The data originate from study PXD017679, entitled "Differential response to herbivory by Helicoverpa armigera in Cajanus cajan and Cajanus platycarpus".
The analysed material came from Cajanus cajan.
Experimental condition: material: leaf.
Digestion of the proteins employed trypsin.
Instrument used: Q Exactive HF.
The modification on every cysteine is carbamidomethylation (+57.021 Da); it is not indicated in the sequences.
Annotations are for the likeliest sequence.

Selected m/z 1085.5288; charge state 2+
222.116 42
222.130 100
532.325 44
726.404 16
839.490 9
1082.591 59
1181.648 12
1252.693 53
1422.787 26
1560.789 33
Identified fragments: 532.325: y4 | 726.404: y6 | 839.490: y7 | 1082.591: y9 | 1181.648: y10 | 1252.693: y11 | 1422.787: y13
Putative IDs:
1) AGSMDNGDGIAVGWLGHPIFR (highly likely, 90%)
Mods: none; Elemental formula: C96H144N28O28S; Monoisotopic mass: 2169.0426 Da; Precursor mass error: +0.2 ppm; Intensity explained: 56%; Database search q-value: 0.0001; Protein: Photosystem II CP47 reaction center protein (psbB, A0A1D8DAV3); Position in protein: 332-352; Order taken from the database: A1-D8, G9-I10, G13-W14, G16-H17, P18-R21